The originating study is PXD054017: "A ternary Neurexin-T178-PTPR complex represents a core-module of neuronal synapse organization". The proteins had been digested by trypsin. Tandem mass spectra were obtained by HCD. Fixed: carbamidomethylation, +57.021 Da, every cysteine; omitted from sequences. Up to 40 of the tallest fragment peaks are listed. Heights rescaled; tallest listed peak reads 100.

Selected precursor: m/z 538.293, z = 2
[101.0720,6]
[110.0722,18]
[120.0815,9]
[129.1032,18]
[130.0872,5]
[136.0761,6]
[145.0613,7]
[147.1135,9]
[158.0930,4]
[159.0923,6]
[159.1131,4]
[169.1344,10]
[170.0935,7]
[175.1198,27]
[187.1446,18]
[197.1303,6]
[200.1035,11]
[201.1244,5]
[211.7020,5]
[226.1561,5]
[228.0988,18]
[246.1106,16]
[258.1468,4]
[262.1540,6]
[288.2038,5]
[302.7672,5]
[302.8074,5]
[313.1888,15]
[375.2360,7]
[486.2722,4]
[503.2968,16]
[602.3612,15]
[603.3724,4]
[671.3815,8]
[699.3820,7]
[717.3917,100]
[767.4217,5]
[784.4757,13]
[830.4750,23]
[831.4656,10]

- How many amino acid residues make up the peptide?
  A total of 10 residues.

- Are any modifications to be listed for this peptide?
  Yes, it is modified: formylation on S5.

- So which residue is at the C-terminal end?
  Arginine, written R.

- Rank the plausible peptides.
  SGTIS(fo)VNTLR
Confidence: highly likely, 90%
Competing matches: n/a

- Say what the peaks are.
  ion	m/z
b2	145.0613
y1-NH3	158.0930
y1	175.1198
b3-H2O	228.0988
b3	246.1106
y2	288.2038
y4-NH3	486.2722
y4	503.2968
y5	602.3612
y6-H2O	699.3820
y6	717.3917
y7	830.4750

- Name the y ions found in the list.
  y1, y2, y4, y5, y6 and y7.